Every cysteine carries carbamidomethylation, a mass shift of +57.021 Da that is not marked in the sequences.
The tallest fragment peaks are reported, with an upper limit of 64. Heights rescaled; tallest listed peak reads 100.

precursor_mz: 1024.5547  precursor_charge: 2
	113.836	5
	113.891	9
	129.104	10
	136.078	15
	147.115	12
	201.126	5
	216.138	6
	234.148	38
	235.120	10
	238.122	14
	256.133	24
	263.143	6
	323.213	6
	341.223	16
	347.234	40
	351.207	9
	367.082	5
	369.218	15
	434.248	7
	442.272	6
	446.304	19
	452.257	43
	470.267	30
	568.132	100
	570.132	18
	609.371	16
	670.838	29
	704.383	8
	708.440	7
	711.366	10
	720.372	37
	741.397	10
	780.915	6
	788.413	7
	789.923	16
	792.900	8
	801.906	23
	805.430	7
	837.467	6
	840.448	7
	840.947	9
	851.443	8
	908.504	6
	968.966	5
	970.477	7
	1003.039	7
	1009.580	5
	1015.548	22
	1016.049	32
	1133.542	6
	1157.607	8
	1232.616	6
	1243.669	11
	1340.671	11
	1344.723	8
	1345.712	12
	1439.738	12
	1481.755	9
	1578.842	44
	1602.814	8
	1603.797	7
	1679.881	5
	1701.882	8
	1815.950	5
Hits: {"PGTITPHTSFTAEVYVLSK": "very strong"}
Modifications: none; Calculated mass: 2047.0626 Da; Bond coverage: 13 of 18; Taxon: Brochothrix thermosphacta; Precursor neutral mass: 2047.095 Da
Annotation: 129.104 y1-18, 136.078 Imm-Y, 147.115 y1, 201.126 LS internal, 216.138 y2-18, 234.148 y2, 235.120 PH internal, 238.122 b3-18, 256.133 b3, 263.143 VY internal, 341.223 a4, 347.234 y3, 351.207 b4-18, 369.218 b4, 442.272 a5, 446.304 y4, 452.257 b5-18, 470.267 b5, 609.371 y5, 670.838 b13(2+), 704.383 b7, 708.440 y6, 711.366 b14-18(2+), 720.372 b14(2+), 741.397 y13(2+), 780.915 y14-18(2+), 789.923 y14(2+), 792.900 b15-18(2+), 801.906 b15(2+), 805.430 b8, 840.448 y15(2+), 840.947 y15(2+) isotope, 851.443 b16(2+), 1009.580 y9, 1015.548 p-18(2+), 1016.049 p-17(2+), 1243.669 y11, 1340.671 b13, 1344.723 y12, 1439.738 b14, 1578.842 y14, 1602.814 b15, 1679.881 y15, 1701.882 b16

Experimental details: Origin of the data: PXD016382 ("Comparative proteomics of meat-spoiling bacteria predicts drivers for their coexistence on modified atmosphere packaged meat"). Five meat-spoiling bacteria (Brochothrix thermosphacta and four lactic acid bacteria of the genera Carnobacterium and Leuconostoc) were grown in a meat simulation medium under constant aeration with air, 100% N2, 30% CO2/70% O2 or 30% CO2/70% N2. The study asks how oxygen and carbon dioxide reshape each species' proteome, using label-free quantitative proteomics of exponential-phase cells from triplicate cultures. Sample details: material: bacterial cells; medium: meat simulation medium; time: exponential growth phase. Enzyme: trypsin. Instrument: Q Exactive HF-X, HCD.